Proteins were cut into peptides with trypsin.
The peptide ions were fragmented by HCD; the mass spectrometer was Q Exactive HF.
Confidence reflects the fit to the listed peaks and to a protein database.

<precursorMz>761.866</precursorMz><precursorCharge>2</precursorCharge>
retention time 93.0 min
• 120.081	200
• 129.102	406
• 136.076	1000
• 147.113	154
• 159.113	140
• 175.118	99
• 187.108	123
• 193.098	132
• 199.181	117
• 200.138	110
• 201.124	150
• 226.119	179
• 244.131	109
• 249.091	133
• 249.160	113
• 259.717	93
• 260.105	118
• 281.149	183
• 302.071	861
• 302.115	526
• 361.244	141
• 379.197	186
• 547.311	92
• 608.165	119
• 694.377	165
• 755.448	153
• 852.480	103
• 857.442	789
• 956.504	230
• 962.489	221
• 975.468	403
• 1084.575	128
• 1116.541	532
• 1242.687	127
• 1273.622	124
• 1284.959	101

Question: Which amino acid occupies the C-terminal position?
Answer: Residue: lysine (K).

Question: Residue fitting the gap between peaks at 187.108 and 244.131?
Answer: Gap of 57.023 observed, consistent with residue mass 57.021 for glycine (G).

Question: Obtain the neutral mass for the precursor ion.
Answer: (m/z − 1.00728) × 2 = 1521.717 Da.

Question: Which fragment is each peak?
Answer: 136.076: imm(Y), 857.442: y7, 1116.541: y9, 129.102: y1-H2O, 956.504: y8, 120.081: imm(F), 226.119: b3-H2O, 694.377: y6, 147.113: y1, 361.244: y3, 159.113: a2, 187.108: b2, 260.105: internal C[Carbamidomethyl]V, 244.131: b3, 547.311: y5

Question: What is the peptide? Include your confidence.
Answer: VSGYC[Carbamidomethyl]VYFADLTK
Assignment confidence: very high, 99%

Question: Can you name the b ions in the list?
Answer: b2 and b3.